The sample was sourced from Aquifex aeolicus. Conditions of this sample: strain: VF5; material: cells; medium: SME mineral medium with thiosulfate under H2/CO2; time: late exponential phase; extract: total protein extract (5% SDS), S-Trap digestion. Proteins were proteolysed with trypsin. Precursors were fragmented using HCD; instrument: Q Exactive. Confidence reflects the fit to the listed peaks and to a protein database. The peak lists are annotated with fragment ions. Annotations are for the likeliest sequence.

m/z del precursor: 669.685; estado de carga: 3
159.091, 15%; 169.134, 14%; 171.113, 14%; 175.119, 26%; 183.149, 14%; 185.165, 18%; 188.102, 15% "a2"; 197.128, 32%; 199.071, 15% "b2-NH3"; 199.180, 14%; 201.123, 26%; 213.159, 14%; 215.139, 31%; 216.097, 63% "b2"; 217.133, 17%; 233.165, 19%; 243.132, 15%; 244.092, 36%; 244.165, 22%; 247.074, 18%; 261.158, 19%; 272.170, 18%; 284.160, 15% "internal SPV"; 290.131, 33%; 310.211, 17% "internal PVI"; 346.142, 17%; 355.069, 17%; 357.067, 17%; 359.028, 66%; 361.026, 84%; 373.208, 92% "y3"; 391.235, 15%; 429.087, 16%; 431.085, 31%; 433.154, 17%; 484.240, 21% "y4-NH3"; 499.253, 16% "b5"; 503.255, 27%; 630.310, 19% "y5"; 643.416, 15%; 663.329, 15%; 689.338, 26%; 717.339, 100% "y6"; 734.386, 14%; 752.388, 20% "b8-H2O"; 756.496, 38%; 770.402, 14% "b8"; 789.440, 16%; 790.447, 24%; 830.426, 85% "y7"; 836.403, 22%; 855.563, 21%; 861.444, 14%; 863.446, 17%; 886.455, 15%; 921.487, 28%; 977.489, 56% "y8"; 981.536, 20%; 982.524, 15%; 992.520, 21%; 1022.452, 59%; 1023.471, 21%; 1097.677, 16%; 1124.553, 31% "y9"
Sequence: NTSPVIASLFFLSEQPEK [high]
PTMs: none
Cleavages seen: 9 of 17
Protein match: Uncharacterized protein aq_1483 (aq_1483, O67459)
Species: Aquifex aeolicus
Measured neutral mass: 2006.033 Da
Order not fixed by the main ion series: N1-T2, S3-V5, I6-S8, E14-Q15, P16-K18